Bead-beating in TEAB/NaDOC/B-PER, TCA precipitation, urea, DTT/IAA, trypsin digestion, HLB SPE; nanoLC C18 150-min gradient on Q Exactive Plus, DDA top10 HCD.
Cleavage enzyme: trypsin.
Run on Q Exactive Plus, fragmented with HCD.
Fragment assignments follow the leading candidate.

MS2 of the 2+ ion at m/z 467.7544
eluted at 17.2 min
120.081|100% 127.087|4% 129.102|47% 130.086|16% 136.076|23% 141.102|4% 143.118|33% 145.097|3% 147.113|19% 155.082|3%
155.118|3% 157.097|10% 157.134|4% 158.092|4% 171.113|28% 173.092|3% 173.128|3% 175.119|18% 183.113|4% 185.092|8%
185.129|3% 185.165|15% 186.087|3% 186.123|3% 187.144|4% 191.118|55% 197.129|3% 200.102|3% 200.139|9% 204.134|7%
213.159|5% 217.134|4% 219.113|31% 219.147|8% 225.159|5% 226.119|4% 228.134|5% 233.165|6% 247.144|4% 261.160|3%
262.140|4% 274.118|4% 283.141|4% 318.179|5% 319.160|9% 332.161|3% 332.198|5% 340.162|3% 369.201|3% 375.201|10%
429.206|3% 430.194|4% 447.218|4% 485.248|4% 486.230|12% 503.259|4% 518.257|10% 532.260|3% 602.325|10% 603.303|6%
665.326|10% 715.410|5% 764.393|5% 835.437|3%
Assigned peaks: y1 = 147.113; y2 = 262.140; y3 = 319.160; y4 = 447.218; y5 = 518.257; y6 = 665.326; y7 = 764.393; y8 = 835.437; b2 = 171.113; y1-H2O = 129.102; y1-NH3 = 130.086; y4-H2O = 429.206; y4-NH3 = 430.194; a2 = 143.118; int. AVF = 318.179; Imm-F = 120.081
First choice: VAVFAQGDK (99%)
Modifications: none
Mass error: +2.4 ppm
Explained intensity: 47%
Backbone bonds with an ion: 8 of 8
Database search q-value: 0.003
Protein match: Large ribosomal subunit protein uL1 (rplA, A0A1H9GF22)
Position in protein: 75-83
Order taken from the database: none